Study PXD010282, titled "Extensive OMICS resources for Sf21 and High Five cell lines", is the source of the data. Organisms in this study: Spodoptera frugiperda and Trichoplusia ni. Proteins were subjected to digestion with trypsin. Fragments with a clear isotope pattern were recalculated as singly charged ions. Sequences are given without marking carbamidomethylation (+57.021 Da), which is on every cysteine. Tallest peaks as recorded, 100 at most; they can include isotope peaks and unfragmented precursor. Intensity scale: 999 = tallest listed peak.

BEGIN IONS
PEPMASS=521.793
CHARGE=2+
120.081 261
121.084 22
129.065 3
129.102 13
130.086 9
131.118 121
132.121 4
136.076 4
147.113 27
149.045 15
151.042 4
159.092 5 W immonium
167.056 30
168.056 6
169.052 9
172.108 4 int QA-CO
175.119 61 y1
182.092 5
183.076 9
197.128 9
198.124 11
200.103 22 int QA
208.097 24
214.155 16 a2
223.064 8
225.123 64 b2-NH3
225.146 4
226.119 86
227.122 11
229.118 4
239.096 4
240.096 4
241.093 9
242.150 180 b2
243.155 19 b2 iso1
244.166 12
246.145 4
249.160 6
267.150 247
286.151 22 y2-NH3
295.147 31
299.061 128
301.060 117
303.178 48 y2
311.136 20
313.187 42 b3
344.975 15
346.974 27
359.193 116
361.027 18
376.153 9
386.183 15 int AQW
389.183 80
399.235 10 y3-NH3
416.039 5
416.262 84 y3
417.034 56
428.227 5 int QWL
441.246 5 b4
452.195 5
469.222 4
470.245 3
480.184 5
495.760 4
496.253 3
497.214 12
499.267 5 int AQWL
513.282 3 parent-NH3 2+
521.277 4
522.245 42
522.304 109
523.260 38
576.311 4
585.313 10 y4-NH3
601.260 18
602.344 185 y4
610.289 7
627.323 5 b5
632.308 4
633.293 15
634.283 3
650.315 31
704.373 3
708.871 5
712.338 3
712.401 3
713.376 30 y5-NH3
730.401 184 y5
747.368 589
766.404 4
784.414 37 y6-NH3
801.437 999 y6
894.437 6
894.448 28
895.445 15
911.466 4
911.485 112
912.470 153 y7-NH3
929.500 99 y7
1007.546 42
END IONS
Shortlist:
* LQAQWLQR (secure, 99%)
Matched intensity: 46% | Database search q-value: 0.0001 | Neutral mass: 1041.571 Da